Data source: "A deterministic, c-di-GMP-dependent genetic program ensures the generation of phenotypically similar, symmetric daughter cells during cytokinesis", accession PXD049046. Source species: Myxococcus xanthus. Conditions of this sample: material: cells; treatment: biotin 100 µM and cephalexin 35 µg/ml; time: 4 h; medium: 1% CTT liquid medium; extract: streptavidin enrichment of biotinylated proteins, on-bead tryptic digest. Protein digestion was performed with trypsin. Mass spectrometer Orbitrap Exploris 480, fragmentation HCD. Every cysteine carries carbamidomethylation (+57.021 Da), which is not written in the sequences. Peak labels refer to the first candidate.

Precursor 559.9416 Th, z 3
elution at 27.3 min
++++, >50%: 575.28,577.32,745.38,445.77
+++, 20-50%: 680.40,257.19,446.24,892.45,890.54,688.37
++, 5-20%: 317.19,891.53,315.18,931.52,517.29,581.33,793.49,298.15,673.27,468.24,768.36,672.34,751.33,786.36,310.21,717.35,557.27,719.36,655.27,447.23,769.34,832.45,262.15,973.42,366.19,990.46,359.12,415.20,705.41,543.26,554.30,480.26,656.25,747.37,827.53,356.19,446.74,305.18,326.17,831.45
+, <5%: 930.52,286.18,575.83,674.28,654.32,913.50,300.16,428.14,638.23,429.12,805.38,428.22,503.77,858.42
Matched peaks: 317.19 y3; 446.24 y4; 575.28 y5; 688.37 y6; 745.38 y7; 892.45 y8; 356.19 b3; 673.27 b6; 786.36 b7; 990.46 b9; 428.22 y4-H2O; 557.27 y5-H2O; 655.27 b6-H2O; 656.25 b6-NH3; 768.36 b7-H2O; 769.34 b7-NH3; 973.42 b9-NH3; 359.12 int QDD
Leading candidate: NIQDDSLFGIEEAAR
Confidence: confident, 99%
Mass error: +1.4 ppm | Bonds covered: 8 of 14 | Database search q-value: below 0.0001 | Source protein: Uncharacterized protein (MXAN_7136, Q1CWH4) | Taxon: Myxococcus xanthus | Order not fixed by the main ion series: N1-Q3, D4-S6, A13-R15